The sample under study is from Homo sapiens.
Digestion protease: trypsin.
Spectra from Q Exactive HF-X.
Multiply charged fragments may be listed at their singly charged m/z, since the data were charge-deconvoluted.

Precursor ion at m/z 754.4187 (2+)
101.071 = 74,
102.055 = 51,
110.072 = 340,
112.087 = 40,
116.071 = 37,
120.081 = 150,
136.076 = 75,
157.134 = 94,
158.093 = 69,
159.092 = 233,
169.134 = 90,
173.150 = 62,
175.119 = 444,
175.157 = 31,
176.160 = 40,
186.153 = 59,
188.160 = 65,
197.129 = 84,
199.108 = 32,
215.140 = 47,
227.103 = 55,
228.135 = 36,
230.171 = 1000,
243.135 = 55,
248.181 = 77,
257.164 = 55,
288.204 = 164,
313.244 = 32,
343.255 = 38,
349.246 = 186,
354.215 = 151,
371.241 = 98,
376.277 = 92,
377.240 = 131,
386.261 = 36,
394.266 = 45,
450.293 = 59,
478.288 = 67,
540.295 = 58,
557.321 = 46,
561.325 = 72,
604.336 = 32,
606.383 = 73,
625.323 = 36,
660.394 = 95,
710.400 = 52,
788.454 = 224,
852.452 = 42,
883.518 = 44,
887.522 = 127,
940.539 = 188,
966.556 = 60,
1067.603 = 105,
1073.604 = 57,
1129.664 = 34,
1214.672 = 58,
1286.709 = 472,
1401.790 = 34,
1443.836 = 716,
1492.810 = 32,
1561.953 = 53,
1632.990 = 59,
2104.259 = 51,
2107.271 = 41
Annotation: 175.12 -> y1, 371.24 -> y3, 557.32 -> y4, 883.52 -> y7, 377.24 -> b1, 478.29 -> b2, 625.32 -> b3, 852.45 -> b5, 158.09 -> y1-NH3, 257.16 -> y2-NH3, 354.22 -> y3-NH3, 540.30 -> y4-NH3, 966.56 -> y8-CH4SO, 1067.60 -> y9-CH4SO, 561.33 -> b3-CH4SO, 660.39 -> b4-CH4SO, 788.45 -> b5-CH4SO, 887.52 -> b6-CH4SO, 1073.60 -> b7-CH4SO, 349.25 -> a1, 450.29 -> a2, 101.07 -> imm Q, 112.09 -> imm R-NH3, 120.08 -> imm F, 159.09 -> imm W, 230.17 -> tag ion
Best candidate: [+229.1629]-FTM[+15.9949]VQVWPVR [very strong]
Formula: C68[13C]4H111N16[15N]O16S; Calculated mass: 1506.8220 Da; Source protein: V-type proton ATPase catalytic subunit A (ATP6V1A, P38606); Location: 203-212; Organism: Homo sapiens; Measured neutral mass: 1506.823 Da; Stretches of unproven order: V4-Q5, P8-V9